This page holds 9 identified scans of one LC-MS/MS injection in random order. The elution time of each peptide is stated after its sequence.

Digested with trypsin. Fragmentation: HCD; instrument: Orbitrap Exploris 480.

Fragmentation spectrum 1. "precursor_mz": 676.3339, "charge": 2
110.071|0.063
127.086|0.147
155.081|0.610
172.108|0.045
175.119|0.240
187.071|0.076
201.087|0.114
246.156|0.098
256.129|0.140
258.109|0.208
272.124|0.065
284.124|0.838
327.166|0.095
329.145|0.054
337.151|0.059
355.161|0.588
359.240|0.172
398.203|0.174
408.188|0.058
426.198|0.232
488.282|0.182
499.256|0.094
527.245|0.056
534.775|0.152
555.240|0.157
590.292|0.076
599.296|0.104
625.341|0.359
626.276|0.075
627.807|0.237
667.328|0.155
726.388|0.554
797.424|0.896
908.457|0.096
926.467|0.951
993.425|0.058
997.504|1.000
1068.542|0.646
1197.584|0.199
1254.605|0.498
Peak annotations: 175.119 = y1 +R, 246.156 = y2 +A, 359.240 = y3 +L, 488.282 = y4 +E, 625.341 = y5 +H, 726.388 = y6 +T, 797.424 = y7 +A, 926.467 = y8 +E, 997.504 = y9 +A, 499.256 = y9^2, 1068.542 = y10 +A, 534.775 = y10^2, 1197.584 = y11 +E, 599.296 = y11^2, 1254.605 = y12 +G, 627.807 = y12^2, 155.081 = b2 +PG, 284.124 = b3 +E, 355.161 = b4 +A, 426.198 = b5 +A, 555.240 = b6 +E, 626.276 = b7 +A, 993.425 = b10 +THE, 908.457 = y8-18, 590.292 = y11-18^2, 337.151 = b4-18, 408.188 = b5-18, 127.086 = a2, 256.129 = a3, 327.166 = a4, 398.203 = a5, 527.245 = a6, 667.328 = parent-18^2, 187.071 = internal-GE, 201.087 = internal-EA, 258.109 = internal-GEA, 272.124 = internal-EAA, 329.145 = internal-GEAA, 110.071 = Imm-H
Candidate: PGEAAEATHELAR
ID confidence: 99%
RT: 52.2 min

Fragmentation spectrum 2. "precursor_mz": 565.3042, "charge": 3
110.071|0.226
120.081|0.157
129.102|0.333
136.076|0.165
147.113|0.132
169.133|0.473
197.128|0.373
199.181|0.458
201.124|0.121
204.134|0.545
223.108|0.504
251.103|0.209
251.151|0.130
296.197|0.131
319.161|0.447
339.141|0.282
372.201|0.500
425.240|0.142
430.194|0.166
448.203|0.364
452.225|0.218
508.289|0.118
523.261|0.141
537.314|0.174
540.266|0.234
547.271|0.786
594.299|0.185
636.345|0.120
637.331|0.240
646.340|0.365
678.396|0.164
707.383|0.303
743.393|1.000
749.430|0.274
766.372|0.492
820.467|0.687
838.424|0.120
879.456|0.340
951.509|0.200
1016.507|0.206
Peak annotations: 147.113 = y1 +K, 204.134 = y2 +G, 319.161 = y3 +N[+0.9840], 448.203 = y4 +E, 547.271 = y5 +V, 646.340 = y6 +V, 743.393 = y7 +P, 372.201 = y7^2, 1016.507 = y10 +AAM, 678.396 = b6, 749.430 = b7 +A, 820.467 = b8 +A, 951.509 = b9 +M, 129.102 = y1-18, 430.194 = y4-18, 296.197 = b3-18, 199.181 = a2, 169.133 = internal-PV-28, 197.128 = internal-PV, 201.124 = internal-LS, 251.151 = internal-HI, 339.141 = internal-SNH, 425.240 = internal-PVVE, 452.225 = internal-LSNH, 540.266 = internal-PVVEN[+0.9840], 110.071 = Imm-H
Candidate: LLSNHIAAMPVVEN[+0.9840]GK
ID confidence: 98%
RT: 55.8 min

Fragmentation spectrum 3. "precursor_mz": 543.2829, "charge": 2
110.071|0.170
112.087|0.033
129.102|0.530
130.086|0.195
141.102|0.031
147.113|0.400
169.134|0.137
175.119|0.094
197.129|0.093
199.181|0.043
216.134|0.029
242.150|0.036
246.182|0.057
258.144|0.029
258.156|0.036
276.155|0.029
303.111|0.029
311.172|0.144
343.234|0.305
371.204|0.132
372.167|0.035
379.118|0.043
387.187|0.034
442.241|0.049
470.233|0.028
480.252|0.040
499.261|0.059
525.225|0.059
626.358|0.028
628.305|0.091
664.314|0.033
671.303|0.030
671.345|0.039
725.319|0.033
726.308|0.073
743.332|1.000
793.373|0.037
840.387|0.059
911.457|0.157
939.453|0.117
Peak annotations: 147.113 = y1 +K, 246.182 = y2 +V, 343.234 = y3 +P, 371.204 = b3 +RVD, 499.261 = b4 +Q, 628.305 = b5 +E, 743.332 = b6 +D, 372.167 = b6^2, 840.387 = b7 +P, 939.453 = b8 +V, 470.233 = b8^2, 129.102 = y1-18, 130.086 = y1-17, 725.319 = b6-18, 726.308 = b6-17, 911.457 = a8, 169.134 = internal-PV-28, 197.129 = internal-PV, 112.087 = Imm-R-17
Candidate: RVDQEDPVK
ID confidence: 99%
RT: 32.8 min

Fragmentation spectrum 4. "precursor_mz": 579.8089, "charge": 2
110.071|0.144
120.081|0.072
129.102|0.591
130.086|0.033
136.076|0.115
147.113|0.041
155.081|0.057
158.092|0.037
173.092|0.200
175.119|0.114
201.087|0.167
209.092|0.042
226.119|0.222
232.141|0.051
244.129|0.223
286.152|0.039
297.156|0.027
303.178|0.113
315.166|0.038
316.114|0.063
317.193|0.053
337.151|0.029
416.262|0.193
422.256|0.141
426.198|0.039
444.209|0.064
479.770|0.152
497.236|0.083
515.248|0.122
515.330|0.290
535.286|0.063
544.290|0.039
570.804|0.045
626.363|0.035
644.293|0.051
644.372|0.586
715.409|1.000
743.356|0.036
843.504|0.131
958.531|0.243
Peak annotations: 175.119 = y1 +R, 232.141 = y2 +G, 303.178 = y3 +A, 416.262 = y4 +I, 515.330 = y5 +V, 644.372 = y6 +E, 715.409 = y7 +A, 843.504 = y8 +K, 422.256 = y8^2, 958.531 = y9 +D, 479.770 = y9^2, 544.290 = y10^2 +E, 201.087 = b2 +AE, 316.114 = b3 +D, 444.209 = b4 +K, 515.248 = b5 +A, 644.293 = b6 +E, 743.356 = b7 +V, 158.092 = y1-17, 286.152 = y3-17, 626.363 = y6-18, 535.286 = y10-18^2, 426.198 = b4-18, 497.236 = b5-18, 173.092 = a2, 570.804 = parent-18^2, 244.129 = internal-DK, 315.166 = internal-DKA
Candidate: AEDKAEVIAGR
ID confidence: 99%
RT: 48.9 min

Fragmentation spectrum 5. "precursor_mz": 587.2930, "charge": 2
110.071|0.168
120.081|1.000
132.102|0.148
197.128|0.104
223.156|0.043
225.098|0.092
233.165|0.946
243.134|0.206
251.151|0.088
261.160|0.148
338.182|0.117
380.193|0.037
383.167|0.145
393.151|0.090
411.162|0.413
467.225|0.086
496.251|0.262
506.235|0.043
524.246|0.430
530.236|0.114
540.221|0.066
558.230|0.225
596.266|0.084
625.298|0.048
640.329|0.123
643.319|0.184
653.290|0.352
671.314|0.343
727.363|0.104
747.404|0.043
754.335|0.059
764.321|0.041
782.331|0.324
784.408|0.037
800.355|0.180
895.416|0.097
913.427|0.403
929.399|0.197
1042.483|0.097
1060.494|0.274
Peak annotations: 132.102 = y1 +I, 640.329 = y5, 727.363 = y6 +S, 1060.494 = y9 +FGE, 261.160 = b2 +IF, 671.314 = b6, 1042.483 = b9 +IEE, 243.134 = y2-18, 233.165 = a2, 643.319 = a6, 223.156 = internal-HI-28, 225.098 = internal-SH, 251.151 = internal-HI, 338.182 = internal-SHI, 380.193 = internal-HIE, 411.162 = internal-GESH, 467.225 = internal-ESHI, 110.071 = Imm-H, 120.081 = Imm-F
Candidate: IFGESHIEEI
ID confidence: 99%
RT: 58.2 min

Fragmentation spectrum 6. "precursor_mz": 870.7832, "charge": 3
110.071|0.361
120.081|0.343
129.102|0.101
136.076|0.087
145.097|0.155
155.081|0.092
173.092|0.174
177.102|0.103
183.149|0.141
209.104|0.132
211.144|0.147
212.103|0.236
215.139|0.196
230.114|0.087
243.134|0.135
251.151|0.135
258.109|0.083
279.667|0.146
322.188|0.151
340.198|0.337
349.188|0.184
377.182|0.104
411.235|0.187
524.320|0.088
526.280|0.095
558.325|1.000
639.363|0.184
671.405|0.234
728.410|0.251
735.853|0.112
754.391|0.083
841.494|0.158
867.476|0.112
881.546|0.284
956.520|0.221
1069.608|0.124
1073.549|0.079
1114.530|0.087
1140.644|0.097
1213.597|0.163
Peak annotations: 340.198 = y3 +HLA, 411.235 = y4 +A, 524.320 = y5 +I, 728.410 = y7 +GF, 841.494 = y8 +L, 956.520 = y9 +D, 1069.608 = y10 +L, 1140.644 = y11 +A, 173.092 = b2 +AT, 230.114 = b3 +G, 377.182 = b4 +F, 1114.530 = b11, 1213.597 = b12 +V, 735.853 = b14^2 +QE, 322.188 = y3-18, 1073.549 = y20-17^2, 155.081 = b2-18, 212.103 = b3-18, 145.097 = a2, 349.188 = a4, 209.104 = internal-AH, 251.151 = internal-HL, 258.109 = internal-QE, 110.071 = Imm-H, 120.081 = Imm-F
Candidate: ATGFAQLSSHNVQEALDLGFIAHLA
ID confidence: 99%
RT: 74.3 min

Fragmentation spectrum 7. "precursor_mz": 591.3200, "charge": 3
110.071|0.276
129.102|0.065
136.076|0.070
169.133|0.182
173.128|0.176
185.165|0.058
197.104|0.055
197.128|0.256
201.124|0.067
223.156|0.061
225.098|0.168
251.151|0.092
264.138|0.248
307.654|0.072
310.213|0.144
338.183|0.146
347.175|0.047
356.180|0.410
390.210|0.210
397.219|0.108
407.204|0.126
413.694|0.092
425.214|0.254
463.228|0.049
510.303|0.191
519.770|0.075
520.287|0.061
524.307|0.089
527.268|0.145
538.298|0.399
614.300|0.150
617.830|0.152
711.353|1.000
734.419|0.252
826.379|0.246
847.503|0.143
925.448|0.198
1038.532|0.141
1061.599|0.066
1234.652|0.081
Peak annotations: 390.210 = y4, 527.268 = y5 +H, 264.138 = y5^2, 614.300 = y6 +S, 307.654 = y6^2, 711.353 = y7 +P, 356.180 = y7^2, 826.379 = y8 +D, 413.694 = y8^2, 925.448 = y9 +V, 463.228 = y9^2, 1038.532 = y10 +I, 519.770 = y10^2, 1234.652 = y12 +PV, 617.830 = y12^2, 201.124 = b2 +SL, 425.214 = b4 +SH, 538.298 = b5 +L, 734.419 = b7 +PV, 847.503 = b8 +I, 1061.599 = b10 +VD, 347.175 = y7-18^2, 407.204 = b4-18, 520.287 = b5-18, 173.128 = a2, 397.219 = a4, 510.303 = a5, 169.133 = internal-PV-28, 197.104 = internal-SH-28, 197.128 = internal-PV, 223.156 = internal-HL-28, 225.098 = internal-SH, 251.151 = internal-HL, 310.213 = internal-LPV, 338.183 = internal-LSH, 524.307 = internal-PVIVD, 110.071 = Imm-H
Candidate: SLSHLPVIVDPSHGTGR
ID confidence: 99%
RT: 54.3 min

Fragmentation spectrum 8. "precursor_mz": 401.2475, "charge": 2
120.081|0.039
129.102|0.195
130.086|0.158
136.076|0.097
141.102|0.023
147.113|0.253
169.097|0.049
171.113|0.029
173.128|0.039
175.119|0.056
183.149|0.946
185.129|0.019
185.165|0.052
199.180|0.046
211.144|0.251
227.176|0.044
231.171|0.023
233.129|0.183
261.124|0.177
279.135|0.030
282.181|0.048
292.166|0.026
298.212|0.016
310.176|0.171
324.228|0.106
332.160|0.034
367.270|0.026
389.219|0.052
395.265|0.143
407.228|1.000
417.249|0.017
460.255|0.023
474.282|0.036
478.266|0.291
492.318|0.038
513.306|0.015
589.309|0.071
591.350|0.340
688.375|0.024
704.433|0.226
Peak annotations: 147.113 = y1 +K, 310.176 = y2 +Y, 407.228 = y3 +P, 478.266 = y4 +A, 591.350 = y5 +L, 704.433 = y6 +I, 211.144 = b2 +PI, 324.228 = b3 +L, 395.265 = b4 +A, 492.318 = b5 +P, 129.102 = y1-18, 130.086 = y1-17, 292.166 = y2-18, 389.219 = y3-18, 460.255 = y4-18, 183.149 = a2, 367.270 = a4, 141.102 = internal-AP-28, 169.097 = internal-AP, 185.129 = internal-LA, 199.180 = internal-IL-28, 227.176 = internal-IL, 233.129 = internal-PY-28, 261.124 = internal-PY, 282.181 = internal-LAP, 298.212 = internal-ILA, 332.160 = internal-APY, 136.076 = Imm-Y
Candidate: PILAPYK
ID confidence: 99%
RT: 59.7 min

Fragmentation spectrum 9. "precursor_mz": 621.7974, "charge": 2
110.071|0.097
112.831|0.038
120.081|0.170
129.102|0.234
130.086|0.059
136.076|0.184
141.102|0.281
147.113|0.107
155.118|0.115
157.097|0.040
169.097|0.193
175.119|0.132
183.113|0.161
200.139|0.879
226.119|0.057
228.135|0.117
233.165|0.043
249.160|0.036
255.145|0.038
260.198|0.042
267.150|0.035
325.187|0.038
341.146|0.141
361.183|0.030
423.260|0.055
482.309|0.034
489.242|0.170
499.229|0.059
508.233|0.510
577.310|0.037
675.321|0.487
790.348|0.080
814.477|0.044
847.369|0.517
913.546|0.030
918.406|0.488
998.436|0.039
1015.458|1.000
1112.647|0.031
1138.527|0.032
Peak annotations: 175.119 = y1 +R, 361.183 = y3 +GE, 489.242 = y5 +GA, 675.321 = y6 +W, 790.348 = y7 +D, 847.369 = y8 +G, 918.406 = y9 +A, 1015.458 = y10 +P, 508.233 = y10^2, 228.135 = b2 +NL, 325.187 = b3 +P, 998.436 = y10-17, 499.229 = y10-18^2, 200.139 = a2, 141.102 = internal-PA-28, 169.097 = internal-PA, 226.119 = internal-PAG, 341.146 = internal-PAGD
Candidate: NLPAGDWGAGER
ID confidence: 99%
RT: 51.5 min